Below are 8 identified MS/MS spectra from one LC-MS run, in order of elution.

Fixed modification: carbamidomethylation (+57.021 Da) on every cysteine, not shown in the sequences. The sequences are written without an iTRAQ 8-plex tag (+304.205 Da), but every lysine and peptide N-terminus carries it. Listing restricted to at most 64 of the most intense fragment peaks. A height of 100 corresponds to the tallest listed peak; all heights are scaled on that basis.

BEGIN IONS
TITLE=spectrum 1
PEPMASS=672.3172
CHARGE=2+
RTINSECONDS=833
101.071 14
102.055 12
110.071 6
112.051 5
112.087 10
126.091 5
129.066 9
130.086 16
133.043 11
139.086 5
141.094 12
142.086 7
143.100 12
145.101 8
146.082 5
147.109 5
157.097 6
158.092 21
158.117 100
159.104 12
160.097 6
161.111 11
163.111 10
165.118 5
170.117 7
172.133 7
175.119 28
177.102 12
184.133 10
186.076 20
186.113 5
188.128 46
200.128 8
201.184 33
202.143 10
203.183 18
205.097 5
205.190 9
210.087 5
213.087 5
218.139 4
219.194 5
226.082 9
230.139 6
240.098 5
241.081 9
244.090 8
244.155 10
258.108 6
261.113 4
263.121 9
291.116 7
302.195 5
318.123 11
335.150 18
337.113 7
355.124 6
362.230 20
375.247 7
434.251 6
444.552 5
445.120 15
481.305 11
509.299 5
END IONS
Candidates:
1. GFQENECR, confident
Peak annotations:
101.071 → immonium Q
102.055 → immonium E
112.087 → immonium R-NH3
133.043 → immonium C(cam)
158.092 → y1-NH3
175.119 → y1
318.123 → y2-NH3
335.150 → y2
362.230 → b1
481.305 → a2
509.299 → b2

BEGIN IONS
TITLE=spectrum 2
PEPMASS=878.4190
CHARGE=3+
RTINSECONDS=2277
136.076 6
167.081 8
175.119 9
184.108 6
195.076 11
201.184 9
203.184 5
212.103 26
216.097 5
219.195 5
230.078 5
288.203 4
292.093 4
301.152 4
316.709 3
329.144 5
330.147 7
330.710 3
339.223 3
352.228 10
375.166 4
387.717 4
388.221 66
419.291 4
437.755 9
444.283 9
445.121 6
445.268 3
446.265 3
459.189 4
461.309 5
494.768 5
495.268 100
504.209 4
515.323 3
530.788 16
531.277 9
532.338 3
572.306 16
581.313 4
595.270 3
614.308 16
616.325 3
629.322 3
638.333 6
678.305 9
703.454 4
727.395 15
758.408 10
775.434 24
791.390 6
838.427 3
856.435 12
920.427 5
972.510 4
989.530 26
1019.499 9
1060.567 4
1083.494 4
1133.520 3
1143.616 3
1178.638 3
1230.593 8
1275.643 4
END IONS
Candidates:
1. RAQDVDATNPNYEIM[+15.9949]CM[+15.9949]IR, confident
Peak annotations:
136.076 → immonium Y
175.119 → y1
184.108 → int NP-CO
212.103 → int NP
216.097 → int TN
288.203 → y2
330.710 → b3++
375.166 → int PNY
388.221 → b4++
437.755 → b5++
461.309 → b1
495.268 → b6++
504.209 → int PNYE
515.323 → b2-NH3
530.788 → b7++
531.277 → y4-CH4SO
572.306 → b8-H2O++
581.313 → b8++
595.270 → y4
629.322 → b9-H2O++
638.333 → b9++
678.305 → y5-CH4SO
758.408 → b4-NH3
775.434 → b4
791.390 → y6-CH4SO
920.427 → y7-CH4SO
972.510 → b6-NH3
989.530 → b6
1060.567 → b7
1083.494 → y8-CH4SO
1143.616 → b8-H2O
1275.643 → b9

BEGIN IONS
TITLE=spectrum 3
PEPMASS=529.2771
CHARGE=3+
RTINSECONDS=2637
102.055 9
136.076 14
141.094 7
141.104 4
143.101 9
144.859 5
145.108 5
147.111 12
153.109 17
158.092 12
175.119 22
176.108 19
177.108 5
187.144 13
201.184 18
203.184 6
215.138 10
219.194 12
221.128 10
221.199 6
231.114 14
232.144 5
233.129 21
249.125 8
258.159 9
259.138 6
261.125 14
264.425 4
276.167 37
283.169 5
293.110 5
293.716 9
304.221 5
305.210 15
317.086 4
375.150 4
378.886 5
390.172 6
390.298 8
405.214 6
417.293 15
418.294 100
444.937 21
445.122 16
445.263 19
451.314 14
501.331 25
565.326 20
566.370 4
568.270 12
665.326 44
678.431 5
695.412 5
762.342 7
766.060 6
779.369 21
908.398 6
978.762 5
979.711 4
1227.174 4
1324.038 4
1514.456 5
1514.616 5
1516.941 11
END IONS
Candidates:
1. LM[+15.9949]IENPYETR, confident
Peak annotations:
102.055 → immonium E
136.076 → immonium Y
158.092 → y1-NH3
175.119 → y1
233.129 → int M[+15.9949]I-CO
258.159 → y2-H2O
259.138 → y2-NH3
261.125 → int M[+15.9949]I
276.167 → y2
293.110 → int YE
305.210 → tag ion
390.172 → int M[+15.9949]IE
390.298 → a1
405.214 → y3
418.294 → b1
501.331 → b2-CH4SO
565.326 → b2
568.270 → y4
665.326 → y5
678.431 → b3
762.342 → y6-NH3
779.369 → y6
908.398 → y7

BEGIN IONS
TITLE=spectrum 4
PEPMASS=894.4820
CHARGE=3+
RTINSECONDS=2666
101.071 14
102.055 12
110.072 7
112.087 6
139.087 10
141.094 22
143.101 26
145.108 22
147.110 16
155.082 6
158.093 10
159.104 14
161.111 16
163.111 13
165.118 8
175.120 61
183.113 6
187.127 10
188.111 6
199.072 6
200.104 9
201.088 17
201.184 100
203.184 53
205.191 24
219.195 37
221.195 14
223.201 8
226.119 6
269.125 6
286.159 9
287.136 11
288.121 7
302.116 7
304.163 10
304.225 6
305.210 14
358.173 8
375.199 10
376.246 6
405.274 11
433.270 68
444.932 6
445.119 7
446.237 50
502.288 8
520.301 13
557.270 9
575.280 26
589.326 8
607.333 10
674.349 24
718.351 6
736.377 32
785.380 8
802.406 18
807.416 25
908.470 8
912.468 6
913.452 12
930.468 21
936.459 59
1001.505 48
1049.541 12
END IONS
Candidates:
1. QSSEAEIQAKAQQVEAAER, confident
Peak annotations:
101.071 → immonium Q
102.055 → immonium E
112.087 → immonium R-NH3
158.093 → y1-NH3
175.120 → y1
200.104 → int QA
201.088 → int EA
287.136 → y2-NH3
288.121 → int SEA
304.163 → y2
305.210 → tag ion
358.173 → y3-NH3
375.199 → y3
405.274 → a1
433.270 → b1
446.237 → y4
502.288 → b2-H2O
520.301 → b2
557.270 → y5-H2O
575.280 → y5
589.326 → b3-H2O
607.333 → b3
674.349 → y6
736.377 → b4
785.380 → y7-NH3
802.406 → y7
807.416 → b5
908.470 → a6
912.468 → y8-H2O
930.468 → y8
936.459 → b6
1001.505 → y9
1049.541 → b7

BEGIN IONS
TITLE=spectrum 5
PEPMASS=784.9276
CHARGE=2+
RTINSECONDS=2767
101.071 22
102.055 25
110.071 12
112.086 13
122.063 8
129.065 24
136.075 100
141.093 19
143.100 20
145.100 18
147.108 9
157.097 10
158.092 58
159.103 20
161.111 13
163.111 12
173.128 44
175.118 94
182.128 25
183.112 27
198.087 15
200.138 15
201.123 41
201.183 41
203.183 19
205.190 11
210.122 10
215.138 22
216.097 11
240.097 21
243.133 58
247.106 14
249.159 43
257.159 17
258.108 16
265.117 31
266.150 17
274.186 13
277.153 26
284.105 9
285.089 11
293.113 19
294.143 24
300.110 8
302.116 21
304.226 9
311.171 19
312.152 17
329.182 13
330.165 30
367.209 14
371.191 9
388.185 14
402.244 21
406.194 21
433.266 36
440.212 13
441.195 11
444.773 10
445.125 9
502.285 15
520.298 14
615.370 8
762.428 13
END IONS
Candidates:
1. QSLEYLEQVR, confident
Peak annotations:
101.071 → immonium Q
102.055 → immonium E
112.086 → immonium R-NH3
136.075 → immonium Y
158.092 → y1-NH3
175.118 → y1
257.159 → y2-NH3
274.186 → y2
312.152 → int SLE-H2O
330.165 → int SLE
371.191 → int LEQ
388.185 → int LEY-H2O
402.244 → y3
406.194 → int LEY
433.266 → b1
502.285 → b2-H2O
520.298 → b2
615.370 → b3-H2O
762.428 → b4

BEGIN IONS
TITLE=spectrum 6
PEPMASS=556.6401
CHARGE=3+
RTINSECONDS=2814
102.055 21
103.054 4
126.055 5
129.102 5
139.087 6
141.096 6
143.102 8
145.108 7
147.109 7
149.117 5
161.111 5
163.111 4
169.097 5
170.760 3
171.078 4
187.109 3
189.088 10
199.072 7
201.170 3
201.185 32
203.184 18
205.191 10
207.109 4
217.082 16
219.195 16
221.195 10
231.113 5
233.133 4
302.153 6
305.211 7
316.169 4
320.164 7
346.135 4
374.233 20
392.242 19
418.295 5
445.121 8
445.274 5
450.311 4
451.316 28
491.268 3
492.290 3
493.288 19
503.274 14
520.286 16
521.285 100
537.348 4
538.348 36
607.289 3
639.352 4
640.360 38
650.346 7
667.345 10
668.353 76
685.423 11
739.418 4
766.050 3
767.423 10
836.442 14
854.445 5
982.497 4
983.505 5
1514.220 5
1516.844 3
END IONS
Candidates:
1. SEFVSEFSK, confident
Peak annotations:
102.055 → immonium E
169.097 → int VS-H2O
187.109 → int VS
189.088 → int SE-CO
199.072 → int SE-H2O
217.082 → int SE
305.211 → tag ion
392.242 → b1
451.316 → y1
493.288 → a2
503.274 → b2-H2O
521.285 → b2
538.348 → y2
640.360 → a3
650.346 → b3-H2O
668.353 → b3
685.423 → y3
739.418 → a4
767.423 → b4
836.442 → b5-H2O
854.445 → b5
983.505 → b6

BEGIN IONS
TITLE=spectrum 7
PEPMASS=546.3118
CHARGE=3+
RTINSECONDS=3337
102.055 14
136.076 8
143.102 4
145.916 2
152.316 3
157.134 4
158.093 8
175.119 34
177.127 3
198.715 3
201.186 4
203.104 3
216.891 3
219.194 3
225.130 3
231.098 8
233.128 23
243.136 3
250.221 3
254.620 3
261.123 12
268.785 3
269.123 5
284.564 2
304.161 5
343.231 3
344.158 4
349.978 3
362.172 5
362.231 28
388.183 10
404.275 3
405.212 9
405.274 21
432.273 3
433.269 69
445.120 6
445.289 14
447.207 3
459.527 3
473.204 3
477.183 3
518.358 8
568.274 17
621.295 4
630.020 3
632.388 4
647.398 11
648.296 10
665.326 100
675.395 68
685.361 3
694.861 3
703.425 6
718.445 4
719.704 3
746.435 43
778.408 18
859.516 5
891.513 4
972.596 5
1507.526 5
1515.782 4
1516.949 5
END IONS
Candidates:
1. GALEALLPYTER, confident
Peak annotations:
102.055 → immonium E
136.076 → immonium Y
158.093 → y1-NH3
175.119 → y1
203.104 → y3++
231.098 → int TE
233.128 → int PY-CO
243.136 → int LE
261.123 → int PY
304.161 → y2
344.158 → int PYT-H2O
362.172 → int PYT
362.231 → b1
388.183 → y3-NH3
405.212 → y3
405.274 → a2
433.269 → b2
518.358 → a3
568.274 → y4
647.398 → a4
648.296 → y5-NH3
665.326 → y5
675.395 → b4
718.445 → a5
746.435 → b5
778.408 → y6
859.516 → b6
972.596 → b7

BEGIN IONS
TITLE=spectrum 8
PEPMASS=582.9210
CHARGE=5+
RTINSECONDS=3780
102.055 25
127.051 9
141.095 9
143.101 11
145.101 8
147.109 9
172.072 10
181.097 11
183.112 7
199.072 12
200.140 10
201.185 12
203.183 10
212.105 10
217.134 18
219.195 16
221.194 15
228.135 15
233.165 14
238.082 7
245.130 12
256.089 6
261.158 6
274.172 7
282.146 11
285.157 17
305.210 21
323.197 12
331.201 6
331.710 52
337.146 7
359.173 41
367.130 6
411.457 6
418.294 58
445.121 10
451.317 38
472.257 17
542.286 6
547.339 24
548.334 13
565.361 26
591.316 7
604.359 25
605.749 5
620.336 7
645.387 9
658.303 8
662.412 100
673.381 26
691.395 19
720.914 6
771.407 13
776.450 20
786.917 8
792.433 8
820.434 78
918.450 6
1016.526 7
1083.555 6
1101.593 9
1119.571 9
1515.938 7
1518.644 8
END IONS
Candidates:
1. IEGSEPTTPFNLFIGNLNPNK, confident
Peak annotations:
102.055 → immonium E
172.072 → int GN
200.140 → int NL-CO
212.105 → int NP
217.134 → int PF-CO
228.135 → int NL
233.165 → int LF-CO
245.130 → int PF
261.158 → int LF
285.157 → int IGN
305.210 → tag ion
323.197 → y3-NH3++
331.710 → y3++
359.173 → int PFN
418.294 → b1
451.317 → y1
472.257 → int PFNL
547.339 → b2
548.334 → y2-NH3
565.361 → y2
604.359 → b3
645.387 → y3-NH3
662.412 → y3
673.381 → b4-H2O
691.395 → b4
776.450 → y4
792.433 → a5
820.434 → b5
1119.571 → b8

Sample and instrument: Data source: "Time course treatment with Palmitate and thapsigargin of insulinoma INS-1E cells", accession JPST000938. The origin of the sample is Rattus rattus. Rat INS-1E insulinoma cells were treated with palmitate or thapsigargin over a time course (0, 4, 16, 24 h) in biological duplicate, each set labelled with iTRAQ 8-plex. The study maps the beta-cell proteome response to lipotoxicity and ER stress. Experimental condition: material: INS-1E insulinoma cells; strain: INS-1E. Enzyme: trypsin. Instrument: LTQ Orbitrap Velos; fragmentation: HCD.